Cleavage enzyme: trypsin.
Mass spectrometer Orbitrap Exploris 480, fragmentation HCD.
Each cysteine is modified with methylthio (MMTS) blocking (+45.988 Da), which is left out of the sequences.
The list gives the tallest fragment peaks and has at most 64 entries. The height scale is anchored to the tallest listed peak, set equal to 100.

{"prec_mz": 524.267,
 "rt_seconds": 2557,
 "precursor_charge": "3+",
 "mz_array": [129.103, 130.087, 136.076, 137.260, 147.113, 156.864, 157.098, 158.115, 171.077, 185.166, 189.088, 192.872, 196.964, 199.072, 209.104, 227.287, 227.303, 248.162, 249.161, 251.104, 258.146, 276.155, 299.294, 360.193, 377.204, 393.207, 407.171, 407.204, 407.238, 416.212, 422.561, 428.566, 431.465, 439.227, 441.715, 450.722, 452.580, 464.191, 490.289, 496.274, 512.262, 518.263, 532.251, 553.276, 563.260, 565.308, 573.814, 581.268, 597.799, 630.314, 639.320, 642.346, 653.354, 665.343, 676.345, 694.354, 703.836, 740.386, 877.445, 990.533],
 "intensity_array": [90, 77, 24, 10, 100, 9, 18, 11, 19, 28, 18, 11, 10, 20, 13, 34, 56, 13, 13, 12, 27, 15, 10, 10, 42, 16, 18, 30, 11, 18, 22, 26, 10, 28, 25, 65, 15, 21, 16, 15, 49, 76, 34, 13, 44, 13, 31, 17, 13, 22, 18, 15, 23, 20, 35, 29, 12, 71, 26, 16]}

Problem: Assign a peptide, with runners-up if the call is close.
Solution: ESAHGVLHSYITEK
Confidence in the match: 99%

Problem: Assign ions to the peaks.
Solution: 129.103 [y1-H2O]; 130.087 [y1-NH3]; 136.076 [immonium Y]; 147.113 [y1]; 157.098 [int. GV]; 189.088 [a2]; 199.072 [b2-H2O]; 209.104 [int. AH]; 251.104 [int. SY]; 258.146 [y2-H2O]; 276.155 [y2]; 377.204 [y3]; 407.171 [b4-H2O]; 407.204 [b8-H2O(2+)]; 416.212 [b8(2+)]; 428.566 [y11(3+)]; 439.227 [y7(2+)]; 450.722 [b9-H2O(2+)]; 464.191 [b5-H2O]; 490.289 [y4]; 518.263 [precursor-H2O(3+)]; 532.251 [b10-H2O(2+)]; 553.276 [a6]; 563.260 [b6-H2O]; 573.814 [y10(2+)]; 581.268 [b6]; 597.799 [b11(2+)]; 639.320 [b12-H2O(2+)]; 642.346 [y11(2+)]; 653.354 [y5]; 676.345 [b7-H2O]; 694.354 [b7]; 703.836 [b13-H2O(2+)]; 740.386 [y6]; 877.445 [y7]; 990.533 [y8]